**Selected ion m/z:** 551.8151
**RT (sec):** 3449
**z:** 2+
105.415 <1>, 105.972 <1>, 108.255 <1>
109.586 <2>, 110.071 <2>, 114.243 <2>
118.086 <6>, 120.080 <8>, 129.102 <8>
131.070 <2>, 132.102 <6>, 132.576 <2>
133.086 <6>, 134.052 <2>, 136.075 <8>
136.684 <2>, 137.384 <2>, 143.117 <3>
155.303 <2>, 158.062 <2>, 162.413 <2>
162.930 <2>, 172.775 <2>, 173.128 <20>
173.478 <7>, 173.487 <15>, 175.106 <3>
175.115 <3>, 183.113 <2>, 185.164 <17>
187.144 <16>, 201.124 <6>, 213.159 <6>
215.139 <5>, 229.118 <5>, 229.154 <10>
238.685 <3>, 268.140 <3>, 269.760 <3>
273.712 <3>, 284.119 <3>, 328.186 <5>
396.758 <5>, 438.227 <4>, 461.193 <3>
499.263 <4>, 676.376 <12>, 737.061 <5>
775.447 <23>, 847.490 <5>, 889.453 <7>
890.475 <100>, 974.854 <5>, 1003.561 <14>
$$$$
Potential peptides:
1. VLDVQRYPL (confidence 0.99)
Mass error: -2.4 ppm
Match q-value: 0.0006
From protein: Beta-1,4-galactosyltransferase 1 (B4GALT1, P15291)
Position in protein: 378-386
Organism: Homo sapiens
Order not fixed by the main ion series: Q5-Y7
Fragment ions:
- 132.102: y1+
- 229.154: y2+
- 676.376: y5+
- 775.447: y6+
- 890.475: y7+
- 1003.561: y8+
- 213.159: b2+
- 328.186: b3+
- 185.164: a2+
- 201.124: int. LD-CO
- 229.118: int. LD
- 499.263: int. DVQR
- 136.075: immonium Y

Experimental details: Organism of origin: Homo sapiens. Conditions of this sample: run type: fraction series; strain: SK-N-MC expressing HLA-A*02:01; material: cells; health: Ewing sarcoma; treatment: untreated; extract: HLA class I peptides (bb7.2 immunoprecipitation); fraction: 10. No protease step here; the peptides were measured undigested. MS used: Orbitrap Fusion.